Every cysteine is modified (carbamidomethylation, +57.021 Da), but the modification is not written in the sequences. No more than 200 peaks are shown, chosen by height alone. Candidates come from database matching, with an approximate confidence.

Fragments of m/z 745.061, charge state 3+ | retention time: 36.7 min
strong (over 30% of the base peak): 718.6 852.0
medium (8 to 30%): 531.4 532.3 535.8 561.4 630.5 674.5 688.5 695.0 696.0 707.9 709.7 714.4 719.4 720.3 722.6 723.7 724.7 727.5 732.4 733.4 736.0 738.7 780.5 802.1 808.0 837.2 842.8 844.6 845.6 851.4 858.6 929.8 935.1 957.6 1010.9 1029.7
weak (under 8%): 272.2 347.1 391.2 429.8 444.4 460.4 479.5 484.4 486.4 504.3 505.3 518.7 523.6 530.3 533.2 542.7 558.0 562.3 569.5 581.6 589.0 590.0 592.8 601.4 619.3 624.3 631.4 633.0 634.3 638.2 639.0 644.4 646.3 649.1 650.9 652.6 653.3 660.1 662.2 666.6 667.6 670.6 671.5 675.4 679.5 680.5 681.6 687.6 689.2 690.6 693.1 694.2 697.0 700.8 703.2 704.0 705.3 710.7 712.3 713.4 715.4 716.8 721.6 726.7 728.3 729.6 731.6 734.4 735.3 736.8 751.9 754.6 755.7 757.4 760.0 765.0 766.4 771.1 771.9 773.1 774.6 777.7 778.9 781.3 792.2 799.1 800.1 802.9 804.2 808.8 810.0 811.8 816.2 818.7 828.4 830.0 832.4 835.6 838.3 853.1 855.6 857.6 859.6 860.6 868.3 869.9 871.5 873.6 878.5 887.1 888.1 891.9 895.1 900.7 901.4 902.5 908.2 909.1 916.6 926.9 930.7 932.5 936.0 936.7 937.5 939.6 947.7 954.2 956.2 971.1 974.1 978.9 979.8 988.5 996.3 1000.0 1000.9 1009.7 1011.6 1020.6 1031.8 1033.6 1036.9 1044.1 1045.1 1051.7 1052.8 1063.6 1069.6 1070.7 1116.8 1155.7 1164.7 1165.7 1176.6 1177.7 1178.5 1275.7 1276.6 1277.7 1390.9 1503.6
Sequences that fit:
- GVDFISINTDNQALALTLAEK | near certain
Explained intensity: 21%
Backbone bonds with an ion: 10 of 20
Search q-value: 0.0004
Peak annotations: [(272.2, "b3"), (460.4, "y4"), (532.3, "b5"), (533.2, "b5 isotope"), (561.4, "y5"), (562.3, "y5 isotope"), (619.3, "b6"), (674.5, "y6"), (675.4, "y6 isotope"), (688.5, "b13 2+"), (714.4, "b7-H2O"), (715.4, "b7-H2O isotope"), (727.5, "y7-H2O"), (732.4, "b7"), (736.0, "b14-H2O 2+"), (780.5, "b15 2+"), (808.0, "y15 2+"), (837.2, "b16 2+"), (851.4, "y16 2+"), (858.6, "y8"), (859.6, "y8 isotope"), (929.8, "y9"), (930.7, "y9 isotope"), (935.1, "b18-H2O 2+"), (1176.6, "b11"), (1177.7, "b11 isotope")]

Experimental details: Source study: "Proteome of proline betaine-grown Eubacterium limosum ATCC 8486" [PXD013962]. Biological source: Eubacterium limosum. Sample details: strain: ATCC 8486; material: cells; medium: defined medium with 50 mM proline betaine; treatment: growth substrate proline betaine. Peptides were produced with trypsin as the protease. Note that the instrument was Orbitrap Fusion. Fragment masses are of low resolution, good to about 0.5 m/z.